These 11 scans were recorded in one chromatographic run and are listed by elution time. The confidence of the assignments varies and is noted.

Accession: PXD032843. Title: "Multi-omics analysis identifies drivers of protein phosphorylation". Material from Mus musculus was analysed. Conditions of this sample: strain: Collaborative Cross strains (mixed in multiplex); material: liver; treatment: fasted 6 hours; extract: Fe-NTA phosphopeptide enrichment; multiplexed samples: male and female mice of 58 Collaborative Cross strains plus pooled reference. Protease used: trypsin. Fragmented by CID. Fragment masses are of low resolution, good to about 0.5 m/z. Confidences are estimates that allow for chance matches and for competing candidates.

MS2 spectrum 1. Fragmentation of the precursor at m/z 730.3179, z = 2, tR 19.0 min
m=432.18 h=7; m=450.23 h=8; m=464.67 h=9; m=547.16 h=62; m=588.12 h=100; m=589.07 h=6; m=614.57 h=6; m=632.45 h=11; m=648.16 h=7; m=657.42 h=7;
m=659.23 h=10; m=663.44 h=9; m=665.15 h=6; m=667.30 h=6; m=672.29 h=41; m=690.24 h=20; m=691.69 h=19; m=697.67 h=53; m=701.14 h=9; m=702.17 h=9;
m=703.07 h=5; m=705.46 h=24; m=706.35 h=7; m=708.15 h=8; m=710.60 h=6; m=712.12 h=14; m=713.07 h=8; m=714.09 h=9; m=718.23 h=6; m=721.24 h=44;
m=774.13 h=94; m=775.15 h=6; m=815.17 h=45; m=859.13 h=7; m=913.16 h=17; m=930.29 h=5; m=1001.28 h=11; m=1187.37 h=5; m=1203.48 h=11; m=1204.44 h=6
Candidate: (tmt)-MADTGS(ph)PGMQR
Match probability: 0.99
Could also be: none
Modified residues: a TMT 6/10/11-plex tag on the N-terminus and phosphorylation on S6
Monoisotopic mass: 1458.6199 Da
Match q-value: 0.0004
Protein: Kinesin-like protein KIF1B (Kif1b, Q60575)
Measured neutral mass: 1458.621 Da
Order not fixed by the main ion series: M1-A2, G5-S6, P7-R11
Peak identities: 432.18: b2, 547.16: b3, 588.12: y5, 589.07: y5 M+1, 648.16: b4, 714.09: y7-H3PO4, 721.24: p-H2O++, 774.13: b6-H3PO4, 775.15: b6-H3PO4 M+1, 815.17: y8-H3PO4, 913.16: y8, 930.29: y9-H3PO4, 1001.28: y10-H3PO4, 1187.37: b10-H3PO4

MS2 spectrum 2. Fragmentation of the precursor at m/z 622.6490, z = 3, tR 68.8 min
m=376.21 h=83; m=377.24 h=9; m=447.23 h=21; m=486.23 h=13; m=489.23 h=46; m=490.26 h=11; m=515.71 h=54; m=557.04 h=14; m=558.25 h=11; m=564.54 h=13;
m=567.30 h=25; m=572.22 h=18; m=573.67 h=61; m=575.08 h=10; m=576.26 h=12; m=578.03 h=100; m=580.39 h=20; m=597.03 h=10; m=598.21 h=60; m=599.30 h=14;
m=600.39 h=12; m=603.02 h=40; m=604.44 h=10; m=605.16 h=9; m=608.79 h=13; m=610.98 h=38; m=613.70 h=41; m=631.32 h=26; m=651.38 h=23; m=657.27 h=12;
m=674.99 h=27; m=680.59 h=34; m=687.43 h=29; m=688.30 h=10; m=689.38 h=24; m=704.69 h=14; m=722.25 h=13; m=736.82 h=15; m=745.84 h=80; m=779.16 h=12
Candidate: (tmt)-SYLEGS(ph)SDTQLK(tmt)
Match probability: 0.35
Could also be: (tmt)-SYLEGSS(ph)DTQLK(tmt), 0.35; (tmt)-SYLEGSSDT(ph)QLK(tmt), 0.10
These differ only in where the modification sits.
Protein: Probable ATP-dependent RNA helicase DDX20 (Ddx20, Q9JJY4)
Measured neutral mass: 1864.925 Da
Peak identities (top candidate): 376.21: y1, 377.24: y1 M+1, 489.23: y2, 490.26: y2 M+1, 689.38: b10++, 722.25: b4, 745.84: b11++

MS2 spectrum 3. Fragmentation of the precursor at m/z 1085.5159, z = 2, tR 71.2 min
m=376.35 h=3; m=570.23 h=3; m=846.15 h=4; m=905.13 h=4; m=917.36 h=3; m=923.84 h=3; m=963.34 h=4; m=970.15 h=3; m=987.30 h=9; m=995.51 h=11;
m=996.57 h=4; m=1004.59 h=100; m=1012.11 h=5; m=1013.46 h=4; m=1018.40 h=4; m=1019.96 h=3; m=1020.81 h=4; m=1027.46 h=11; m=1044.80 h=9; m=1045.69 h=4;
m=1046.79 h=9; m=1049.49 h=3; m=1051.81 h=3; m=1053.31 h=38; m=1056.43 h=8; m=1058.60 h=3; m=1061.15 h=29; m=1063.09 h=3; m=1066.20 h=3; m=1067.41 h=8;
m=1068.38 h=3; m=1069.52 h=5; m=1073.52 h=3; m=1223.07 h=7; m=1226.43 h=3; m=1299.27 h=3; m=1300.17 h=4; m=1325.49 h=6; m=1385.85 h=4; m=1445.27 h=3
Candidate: (tmt)-SLAS(ph)FEAQGSGM(ox)SSEK(tmt)
Match probability: 0.55
Could also be: (tmt)-S(ph)LASFEAQGSGM(ox)SSEK(tmt), 0.35
These differ only in where the modification sits.
Protein: Protein ITPRID2 (Itprid2, Q922B9)
Measured neutral mass: 2169.017 Da
Peak identities (top candidate): 376.35: y1, 570.23: b4-H3PO4, 917.36: b7-H3PO4, 987.30: a7, 1027.46: y8, 1226.43: y10

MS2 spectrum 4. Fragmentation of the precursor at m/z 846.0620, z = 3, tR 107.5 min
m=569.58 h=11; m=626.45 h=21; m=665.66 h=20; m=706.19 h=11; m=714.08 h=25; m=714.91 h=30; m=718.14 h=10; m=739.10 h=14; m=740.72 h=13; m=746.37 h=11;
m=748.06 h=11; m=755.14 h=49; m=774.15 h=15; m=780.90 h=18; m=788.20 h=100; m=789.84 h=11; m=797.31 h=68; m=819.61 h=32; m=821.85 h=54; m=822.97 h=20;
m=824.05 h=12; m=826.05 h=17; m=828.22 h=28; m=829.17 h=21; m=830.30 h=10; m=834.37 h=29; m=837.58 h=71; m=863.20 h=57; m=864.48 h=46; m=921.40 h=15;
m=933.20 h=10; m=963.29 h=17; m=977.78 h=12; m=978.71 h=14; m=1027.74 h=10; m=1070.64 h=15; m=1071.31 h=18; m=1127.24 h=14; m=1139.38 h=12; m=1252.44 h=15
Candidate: (tmt)-S(ph)PSDMATSGFHFVPC(cam)ETK(tmt)
Match probability: 0.75
Could also be: (tmt)-SPS(ph)DMATSGFHFVPC(cam)ETK(tmt), 0.10
These differ only in where the modification sits.
Protein: Tetratricopeptide repeat protein 39B (Ttc39b, Q8BYY4)
Measured neutral mass: 2535.164 Da
Peak identities (top candidate): 665.66: b11-H3PO4++, 714.08: y17+++ or b11++, 739.10: b12-H3PO4++, 788.20: b12++ or b13-H3PO4++, 819.61: y12++, 837.58: b13++, 863.20: y5, 921.40: y14++, 978.71: y15++, 1070.64: y17++

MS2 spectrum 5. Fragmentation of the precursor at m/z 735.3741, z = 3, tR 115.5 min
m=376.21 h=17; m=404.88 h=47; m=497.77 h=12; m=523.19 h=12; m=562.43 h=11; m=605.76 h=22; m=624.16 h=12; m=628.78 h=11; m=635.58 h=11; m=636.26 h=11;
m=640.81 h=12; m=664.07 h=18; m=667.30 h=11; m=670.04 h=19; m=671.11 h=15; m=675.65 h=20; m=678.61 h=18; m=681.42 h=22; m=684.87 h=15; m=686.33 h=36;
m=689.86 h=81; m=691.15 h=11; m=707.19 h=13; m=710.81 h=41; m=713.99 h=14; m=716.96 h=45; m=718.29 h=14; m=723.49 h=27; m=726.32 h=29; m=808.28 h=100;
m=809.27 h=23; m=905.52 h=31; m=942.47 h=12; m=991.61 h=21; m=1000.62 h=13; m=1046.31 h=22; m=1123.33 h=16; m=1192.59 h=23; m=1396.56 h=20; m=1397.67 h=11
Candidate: (tmt)-LATSS(ph)PEQSWPSTFK(tmt)
Match probability: 0.60
Could also be: (tmt)-LATS(ph)SPEQSWPSTFK(tmt), 0.20; (tmt)-LAT(ph)SSPEQSWPSTFK(tmt), 0.10
These differ only in where the modification sits.
Protein: Protein PML (Pml, Q60953)
Measured neutral mass: 2203.100 Da
Peak identities (top candidate): 376.21: y1, 404.88: y5++, 497.77: y6++, 523.19: y2, 562.43: b8++, 605.76: b9++ or y8++, 624.16: y3, 670.04: y9++, 689.86: b10-H2O++, 718.29: y10++, 808.28: y5, 809.27: y5 M+1, 1123.33: b8, 1396.56: b10, 1397.67: b10 M+1

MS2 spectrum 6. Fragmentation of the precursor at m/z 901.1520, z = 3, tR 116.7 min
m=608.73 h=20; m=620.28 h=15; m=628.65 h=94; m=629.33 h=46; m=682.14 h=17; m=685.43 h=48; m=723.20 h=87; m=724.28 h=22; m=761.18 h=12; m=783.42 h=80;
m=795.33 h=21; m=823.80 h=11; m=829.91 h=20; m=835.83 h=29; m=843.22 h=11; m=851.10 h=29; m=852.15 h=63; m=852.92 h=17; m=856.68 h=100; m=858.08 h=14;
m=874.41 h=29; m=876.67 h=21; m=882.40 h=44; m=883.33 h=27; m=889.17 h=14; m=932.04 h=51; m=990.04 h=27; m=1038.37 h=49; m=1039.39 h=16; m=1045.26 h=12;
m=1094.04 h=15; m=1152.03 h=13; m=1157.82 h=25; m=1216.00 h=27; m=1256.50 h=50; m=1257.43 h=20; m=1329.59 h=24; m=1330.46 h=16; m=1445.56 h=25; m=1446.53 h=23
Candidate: (tmt)-GPVAQLSSS(ph)PVLPNGHQPLLQPR
Match probability: 0.80
Could also be: (tmt)-GPVAQLSS(ph)SPVLPNGHQPLLQPR, 0.15
These differ only in where the modification sits.
Protein: WASH complex subunit 2 (Washc2, Q6PGL7)
Measured neutral mass: 2700.434 Da
Peak identities (top candidate): 628.65: y11++, 682.14: b5, 685.43: y12++, 723.20: y6 or b12++, 783.42: y14++, 795.33: b6, 882.40: b7, 883.33: b7 M+1, 990.04: b17++, 1038.37: b18++ or b9-H3PO4, 1152.03: b20++, 1216.00: b21++, 1256.50: y11, 1257.43: y11 M+1, 1445.56: b12, 1446.53: b12 M+1

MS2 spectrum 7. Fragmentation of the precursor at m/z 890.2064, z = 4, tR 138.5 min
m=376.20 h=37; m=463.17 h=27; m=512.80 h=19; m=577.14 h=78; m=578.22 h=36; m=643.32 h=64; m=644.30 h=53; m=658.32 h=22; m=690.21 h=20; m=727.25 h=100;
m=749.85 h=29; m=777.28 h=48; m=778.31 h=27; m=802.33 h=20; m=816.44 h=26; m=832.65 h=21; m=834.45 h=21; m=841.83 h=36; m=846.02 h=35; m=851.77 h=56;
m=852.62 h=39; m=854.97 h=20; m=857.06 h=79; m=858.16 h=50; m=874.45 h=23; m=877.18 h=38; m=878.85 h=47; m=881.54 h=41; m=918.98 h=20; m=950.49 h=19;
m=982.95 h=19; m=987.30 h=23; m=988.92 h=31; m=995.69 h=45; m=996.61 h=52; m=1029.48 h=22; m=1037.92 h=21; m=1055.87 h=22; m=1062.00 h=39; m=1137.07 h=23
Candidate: (tmt)-QSVVPSQSLMTTPPAS(ph)PQSFGSGSLSINSK(tmt)
Match probability: 0.25
Could also be: (tmt)-QSVVPS(ph)QSLMTTPPASPQSFGSGSLSINSK(tmt), 0.05; (tmt)-QSVVPSQSLMTTPPASPQS(ph)FGSGSLSINSK(tmt), 0.05; (tmt)-QSVVPSQSLMTT(ph)PPASPQSFGSGSLSINSK(tmt), 0.05
These differ only in where the modification sits.
Measured neutral mass: 3556.796 Da
Peak identities (top candidate): 376.20: y1, 463.17: y2, 577.14: y3, 578.22: y3 M+1, 643.32: b4, 690.21: y4, 777.28: y5, 778.31: y5 M+1, 877.18: b15++, 987.30: y17++

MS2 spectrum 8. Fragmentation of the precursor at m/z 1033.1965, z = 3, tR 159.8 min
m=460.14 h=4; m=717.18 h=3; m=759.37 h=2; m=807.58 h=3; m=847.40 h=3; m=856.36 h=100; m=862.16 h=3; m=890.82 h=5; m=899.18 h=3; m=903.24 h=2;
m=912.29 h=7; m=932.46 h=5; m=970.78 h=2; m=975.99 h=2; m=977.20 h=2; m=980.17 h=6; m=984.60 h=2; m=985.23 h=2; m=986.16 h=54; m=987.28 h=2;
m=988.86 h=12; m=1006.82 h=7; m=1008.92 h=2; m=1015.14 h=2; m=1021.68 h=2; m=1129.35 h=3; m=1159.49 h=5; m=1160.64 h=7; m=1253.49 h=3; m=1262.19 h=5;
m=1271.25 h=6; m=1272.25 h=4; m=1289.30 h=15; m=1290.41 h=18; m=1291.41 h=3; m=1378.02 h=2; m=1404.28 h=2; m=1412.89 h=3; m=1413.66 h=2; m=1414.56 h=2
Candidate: (tmt)-DDQEWESTS(ph)PPK(tmt)PTVFISGVIAR
Match probability: 0.70
Could also be: (tmt)-DDQEWES(ph)TSPPK(tmt)PTVFISGVIAR, 0.20; (tmt)-DDQEWEST(ph)SPPK(tmt)PTVFISGVIAR, 0.05
These differ only in where the modification sits.
Protein: Death-associated protein 1 (Dap, Q91XC8)
Measured neutral mass: 3096.568 Da
Peak identities (top candidate): 460.14: b2, 717.18: b4, 807.58: y13++, 856.36: y14++, 903.24: b5, 984.60: y17-H3PO4++, 1159.49: y11, 1289.30: b9-H3PO4, 1378.02: b21-H3PO4++

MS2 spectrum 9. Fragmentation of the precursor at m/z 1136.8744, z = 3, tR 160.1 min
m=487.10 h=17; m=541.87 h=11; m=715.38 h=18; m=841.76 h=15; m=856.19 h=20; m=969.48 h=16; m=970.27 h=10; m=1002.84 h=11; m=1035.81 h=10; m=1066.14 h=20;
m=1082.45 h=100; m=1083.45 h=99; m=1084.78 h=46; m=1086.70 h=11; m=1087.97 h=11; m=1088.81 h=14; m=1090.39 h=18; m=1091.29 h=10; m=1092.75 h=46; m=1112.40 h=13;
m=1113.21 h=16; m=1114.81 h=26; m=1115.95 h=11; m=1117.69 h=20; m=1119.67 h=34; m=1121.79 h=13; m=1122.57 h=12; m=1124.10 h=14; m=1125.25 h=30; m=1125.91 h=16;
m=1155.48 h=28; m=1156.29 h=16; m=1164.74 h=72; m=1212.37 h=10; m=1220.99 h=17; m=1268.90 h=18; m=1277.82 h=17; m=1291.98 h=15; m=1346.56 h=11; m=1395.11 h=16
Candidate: (tmt)-VALGDGVQLPPGDYSTT(ph)PGGTLFSTT(ph)PGGTR
Match probability: 0.15
Could also be: (tmt)-VALGDGVQLPPGDYSTT(ph)PGGTLFS(ph)TTPGGTR, 0.05; (tmt)-VALGDGVQLPPGDYS(ph)TTPGGTLFSTT(ph)PGGTR, 0.05
These differ only in where the modification sits.
Measured neutral mass: 3407.601 Da
Peak identities (top candidate): 487.10: y5, 541.87: b9++, 856.19: y8, 969.48: b8, 1082.45: b9, 1220.99: y23++

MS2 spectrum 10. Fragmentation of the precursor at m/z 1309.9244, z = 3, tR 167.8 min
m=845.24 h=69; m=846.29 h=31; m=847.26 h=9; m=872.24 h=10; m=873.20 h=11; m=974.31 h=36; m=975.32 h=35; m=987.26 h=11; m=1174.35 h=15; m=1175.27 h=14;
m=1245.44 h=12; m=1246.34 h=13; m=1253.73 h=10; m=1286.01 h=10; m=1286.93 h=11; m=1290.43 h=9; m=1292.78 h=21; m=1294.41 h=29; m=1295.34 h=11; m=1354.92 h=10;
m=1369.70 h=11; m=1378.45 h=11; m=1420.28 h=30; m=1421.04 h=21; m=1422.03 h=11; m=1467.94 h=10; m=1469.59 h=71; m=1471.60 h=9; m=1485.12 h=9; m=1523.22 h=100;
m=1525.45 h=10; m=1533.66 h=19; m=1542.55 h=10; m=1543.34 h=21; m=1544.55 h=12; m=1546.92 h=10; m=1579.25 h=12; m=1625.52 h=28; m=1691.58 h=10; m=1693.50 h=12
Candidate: (tmt)-DTVNNVDTSSS(ph)DFTMLQEMEEASLEPENEK(tmt)
Match probability: 0.25
Could also be: (tmt)-DTVNNVDTSS(ph)SDFTMLQEMEEASLEPENEK(tmt), 0.25; (tmt)-DTVNNVDTS(ph)SSDFTMLQEMEEASLEPENEK(tmt), 0.20; (tmt)-DTVNNVDT(ph)SSSDFTMLQEMEEASLEPENEK(tmt), 0.10
These differ only in where the modification sits.
Protein: Scaffold attachment factor B1 (Safb, D3YXK2)
Measured neutral mass: 3926.751 Da
Peak identities (top candidate): 845.24: y5, 846.29: y5 M+1, 872.24: b6, 974.31: y6, 987.26: b7, 1174.35: y8, 1175.27: y8 M+1, 1245.44: y9, 1292.78: b21-H3PO4++, 1420.28: y22++, 1542.55: b25++, 1691.58: b13

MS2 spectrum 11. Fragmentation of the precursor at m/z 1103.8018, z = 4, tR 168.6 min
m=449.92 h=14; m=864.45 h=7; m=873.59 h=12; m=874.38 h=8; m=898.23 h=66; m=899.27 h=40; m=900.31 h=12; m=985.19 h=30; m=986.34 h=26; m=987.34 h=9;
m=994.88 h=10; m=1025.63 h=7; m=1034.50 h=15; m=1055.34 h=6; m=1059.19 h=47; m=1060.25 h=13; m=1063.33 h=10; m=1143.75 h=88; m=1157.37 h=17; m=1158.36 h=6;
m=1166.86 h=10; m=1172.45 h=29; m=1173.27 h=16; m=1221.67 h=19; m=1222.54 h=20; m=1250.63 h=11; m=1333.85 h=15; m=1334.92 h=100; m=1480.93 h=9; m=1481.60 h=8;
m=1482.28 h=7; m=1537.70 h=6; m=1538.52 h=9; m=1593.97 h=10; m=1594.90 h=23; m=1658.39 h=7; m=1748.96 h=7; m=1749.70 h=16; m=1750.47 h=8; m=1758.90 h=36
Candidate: (tmt)-EASS(ph)PPTHIQLQEEMEPVEGPAPPVLIQLSPPNTDAGAR
Match probability: 0.70
Could also be: (tmt)-EAS(ph)SPPTHIQLQEEMEPVEGPAPPVLIQLSPPNTDAGAR, 0.15
These differ only in where the modification sits.
Protein: Apoptotic chromatin condensation inducer in the nucleus (Acin1, Q9JIX8)
Measured neutral mass: 4411.178 Da
Peak identities (top candidate): 449.92: y9++, 864.45: b13++, 873.59: y17++, 898.23: y9, 899.27: y9 M+1, 985.19: y10, 994.88: b15++, 1059.19: b16++, 1157.37: b18++, 1172.45: b19-H3PO4++, 1221.67: b19++, 1333.85: b23-H3PO4++, 1480.93: b25++, 1537.70: b26++, 1593.97: b27++, 1748.96: b30-H2O++, 1758.90: b14-H3PO4